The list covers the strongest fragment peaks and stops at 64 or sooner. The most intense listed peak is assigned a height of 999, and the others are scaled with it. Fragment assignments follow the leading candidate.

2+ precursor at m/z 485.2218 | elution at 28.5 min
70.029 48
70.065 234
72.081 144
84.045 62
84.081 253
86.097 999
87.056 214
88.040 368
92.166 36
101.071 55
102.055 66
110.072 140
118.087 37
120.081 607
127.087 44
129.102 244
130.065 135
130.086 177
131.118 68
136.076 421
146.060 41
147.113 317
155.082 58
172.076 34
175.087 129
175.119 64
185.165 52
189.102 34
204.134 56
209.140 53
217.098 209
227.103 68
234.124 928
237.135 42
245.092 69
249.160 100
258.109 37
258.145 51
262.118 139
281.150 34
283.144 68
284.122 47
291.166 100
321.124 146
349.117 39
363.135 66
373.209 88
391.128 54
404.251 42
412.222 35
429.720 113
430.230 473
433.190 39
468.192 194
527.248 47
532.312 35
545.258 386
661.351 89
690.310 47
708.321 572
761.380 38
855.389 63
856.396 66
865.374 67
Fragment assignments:
a2: 234.124
immonium F: 120.081
y6: 708.321
y4: 430.230
immonium Y: 136.076
y5: 545.258
immonium D: 88.040
y1: 147.113
immonium K-NH3: 84.081
y1-H2O: 129.102
immonium P: 70.065
a1: 87.056
y1-NH3: 130.086
b2: 262.118
y3: 373.209
b2-NH3: 245.092
internal PE: 227.103
immonium E: 102.055
y7 13C: 856.396
y7: 855.389
immonium E-H2O: 84.045
internal GP: 155.082
y2-H2O: 258.145
internal GPE: 284.122
y6-H2O: 690.310
y5-H2O: 527.248
internal GP-CO: 127.087
y4-H2O: 412.222
Likeliest peptide: NFYDGPEK [99%]
Explained intensity: 63%
Bonds covered: 6 of 7
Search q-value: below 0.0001
Protein: NADH dehydrogenase [ubiquinone] 1 beta subcomplex subunit 5, mitochondrial (Ndufb5, Q9CQH3)
Measured neutral mass: 968.429 Da
Order not fixed by the main ion series: P6-E7

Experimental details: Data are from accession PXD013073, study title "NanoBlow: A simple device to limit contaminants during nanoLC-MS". Organism(s): Mus musculus. Sample conditions: material: brain tryptic digest; dose: 100 ng peptide injected. Protease for the digest: trypsin. Instrument used: Q Exactive. Fragmentation used: HCD.